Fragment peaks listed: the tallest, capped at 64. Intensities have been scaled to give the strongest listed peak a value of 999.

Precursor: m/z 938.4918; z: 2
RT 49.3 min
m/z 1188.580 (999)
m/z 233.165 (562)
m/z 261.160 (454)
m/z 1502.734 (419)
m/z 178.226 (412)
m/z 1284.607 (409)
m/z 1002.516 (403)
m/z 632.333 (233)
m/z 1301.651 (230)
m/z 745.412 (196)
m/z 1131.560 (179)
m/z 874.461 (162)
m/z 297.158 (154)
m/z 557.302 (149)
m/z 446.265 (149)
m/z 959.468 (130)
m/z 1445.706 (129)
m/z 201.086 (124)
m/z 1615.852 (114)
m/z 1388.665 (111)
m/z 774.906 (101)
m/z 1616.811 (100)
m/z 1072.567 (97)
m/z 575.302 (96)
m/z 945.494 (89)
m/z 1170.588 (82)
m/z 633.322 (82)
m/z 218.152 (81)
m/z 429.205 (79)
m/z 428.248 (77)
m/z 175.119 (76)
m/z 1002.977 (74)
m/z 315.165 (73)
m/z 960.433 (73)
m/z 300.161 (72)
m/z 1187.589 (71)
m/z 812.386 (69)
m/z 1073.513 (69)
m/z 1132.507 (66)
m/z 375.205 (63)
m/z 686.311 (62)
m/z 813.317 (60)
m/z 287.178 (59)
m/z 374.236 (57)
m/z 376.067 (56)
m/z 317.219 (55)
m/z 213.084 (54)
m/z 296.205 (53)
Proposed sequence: IFLGGSIGEGAELGEEVAK 99%
Modifications: none | Monoisotopic mass: 1874.9626 Da | Mass error: +3.5 ppm | Share of listed intensity explained: 70% | Bond coverage: 15 of 18 | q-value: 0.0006 | Observed mass: 1874.969 Da | Order not fixed by the main ion series: I1-F2, S6-I7, A18-K19
Matched peaks: internal-AE (201.086); y2 (218.152); a2 (233.165); b2 (261.160); internal-LGGS (315.165); y3 (317.219); internal-FLGG (375.205); y4-H2O (428.248); y4 (446.265); b6-H2O (557.302); y5 (575.302); y6 (632.333); b8 (745.412); b9 (874.461); y9 (945.494); b11 (1002.516); b12 (1131.560); y12 (1188.580); y13-NH3 (1284.607); b14 (1301.651); y14 (1388.665); y15 (1445.706); y16 (1502.734)

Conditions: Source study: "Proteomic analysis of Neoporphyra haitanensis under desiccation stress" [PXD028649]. The sample derives from Pyropia haitanensis. Sample details: material: thalli; treatment: hydrated (control). Digest: trypsin. The measurements used Orbitrap Fusion Lumos as the mass spectrometer and HCD for fragmentation.